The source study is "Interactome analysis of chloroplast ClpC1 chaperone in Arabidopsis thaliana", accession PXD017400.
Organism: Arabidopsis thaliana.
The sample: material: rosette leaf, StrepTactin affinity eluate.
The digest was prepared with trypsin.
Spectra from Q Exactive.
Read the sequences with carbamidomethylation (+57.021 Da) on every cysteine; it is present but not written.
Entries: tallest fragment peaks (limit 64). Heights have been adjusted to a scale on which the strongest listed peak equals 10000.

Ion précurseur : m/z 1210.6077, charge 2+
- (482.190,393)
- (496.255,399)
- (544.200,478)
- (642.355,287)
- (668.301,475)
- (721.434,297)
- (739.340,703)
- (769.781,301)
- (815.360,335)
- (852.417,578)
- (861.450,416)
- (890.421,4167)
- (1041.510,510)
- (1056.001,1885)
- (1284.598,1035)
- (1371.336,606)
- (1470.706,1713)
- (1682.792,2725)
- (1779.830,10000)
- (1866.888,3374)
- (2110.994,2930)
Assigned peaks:
- 482.19: internal PPDGD
- 496.26: y3
- 668.30: y5
- 739.34: y6
- 852.42: y7
- 890.42: y15 2+
- 1056.00: y18 2+
- 1470.71: y12
- 1682.79: y14
- 1779.83: y15
- 1866.89: y16
- 2110.99: b19
Candidate: IPVPFSPPDGDFWLLAGDWYK, probability 99%
Elemental formula: C120H162N24O30 | Mass error: +4.9 ppm | Backbone bonds with an ion: 10 of 20 | Measured neutral mass: 2419.201 Da